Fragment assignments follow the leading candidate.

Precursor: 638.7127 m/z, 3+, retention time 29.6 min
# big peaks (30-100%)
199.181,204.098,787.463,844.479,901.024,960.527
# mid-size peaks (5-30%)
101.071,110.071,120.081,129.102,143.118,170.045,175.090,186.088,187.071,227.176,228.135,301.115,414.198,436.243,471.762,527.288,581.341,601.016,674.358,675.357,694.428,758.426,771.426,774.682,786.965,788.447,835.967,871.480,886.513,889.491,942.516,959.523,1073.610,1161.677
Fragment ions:
y8+ 886.513
y10+ +FK 1161.677
y10++ 581.341
y12++ +IL 694.428
y14++ +GQ 786.965
y15++ +D 844.479
y16++ +L 901.024
y16+++ 601.016
b2+ +IL 227.176
b5+ +DGQ 527.288
y1-H2O+ 129.102
y15-NH3++ 835.967
a2+ 199.181
int(GQ) 186.088
int(VQ) 228.135
int(DGQ) 301.115
int(LDGQ) 414.198
immonium Q 101.071
immonium F 120.081
y14++ isotope 787.463
Candidates: {"ILDGQILFKGRDLVQAK": "90%"}
Calculated mass: 1913.1098 Da; Share of listed intensity explained: 63%; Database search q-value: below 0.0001; From protein: Oligopeptide/dipeptide ABC transporter, ATPase subunit (Amuc_1852, B2UN55); Position in protein: 66-82; Protein's organism: Akkermansia muciniphila; Neutral mass: 1913.116 Da

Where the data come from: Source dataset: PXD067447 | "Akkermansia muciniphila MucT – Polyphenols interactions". The sample was sourced from Akkermansia muciniphila ATCC BAA-835. Experimental condition: strain: MucT (ATCC BAA-835); material: cells; medium: basal medium; treatment: vehicle control; time: 21 h. Proteolysis was carried out with trypsin. Note that the data were acquired on Orbitrap Exploris 480 with HCD fragmentation.